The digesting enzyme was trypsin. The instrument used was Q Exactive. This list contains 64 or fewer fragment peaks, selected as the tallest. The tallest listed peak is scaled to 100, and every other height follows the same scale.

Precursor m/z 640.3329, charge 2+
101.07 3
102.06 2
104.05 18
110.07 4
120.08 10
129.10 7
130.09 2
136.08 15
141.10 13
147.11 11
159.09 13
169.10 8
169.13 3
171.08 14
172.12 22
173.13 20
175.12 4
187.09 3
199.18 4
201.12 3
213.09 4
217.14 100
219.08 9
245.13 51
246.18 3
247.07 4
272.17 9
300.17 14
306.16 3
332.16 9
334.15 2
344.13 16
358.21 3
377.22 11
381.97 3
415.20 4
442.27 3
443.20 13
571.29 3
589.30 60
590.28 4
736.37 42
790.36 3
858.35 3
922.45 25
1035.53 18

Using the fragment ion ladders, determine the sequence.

From precursor m/z 640.3329 and charge 2+, the neutral mass comes to 1278.651 Da.

y fragments, read from the C-terminus, starting with one water and one proton (19.018):
y1 147.11: +128.09 = K
y2 246.18: +99.07 = V
y3 377.22: +131.04 = M
y5 589.30: +212.08 = a mass that would fit D + P
y6 736.37: +147.07 = F
y7 922.45: +186.08 = W
y8 1035.53: +113.08 = L/I
How far from the last y ion to MH+? 244.13 = a mass that would fit F + P, or L/I + M

b series, read from the N-terminus, starting from a proton (1.007):
b2 245.13: +244.12 = a mass that would fit F + P, or L/I + M
b3 358.21: +113.08 = L/I

That gives <gap 244.12>LWF<gap 212.08>MVK; these steps do not settle the rest. L = Leu or Ile.

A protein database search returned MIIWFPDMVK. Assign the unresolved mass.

Gap 244.12 -> MI (244.125)
Gap 212.08 -> PD (212.080)
The peptide's calculated mass is 1278.650 Da.

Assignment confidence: confident, 99%
Marked peaks: 147.11 (y1) | 246.18 (y2) | 377.22 (y3) | 589.30 (y5) | 736.37 (y6) | 922.45 (y7) | 1035.53 (y8) | 245.13 (b2) | 358.21 (b3) | 129.10 (y1-H2O) | 130.09 (y1-NH3) | 571.29 (y5-H2O) | 217.14 (a2) | 213.09 (int(PD)) | 219.08 (int(DM-CO)) | 247.07 (int(DM)) | 272.17 (int(IW-CO)) | 300.17 (int(IW)) | 344.13 (int(PDM)) | 443.20 (int(PDMV)) | 104.05 (imm(M)) | 120.08 (imm(F)) | 159.09 (imm(W))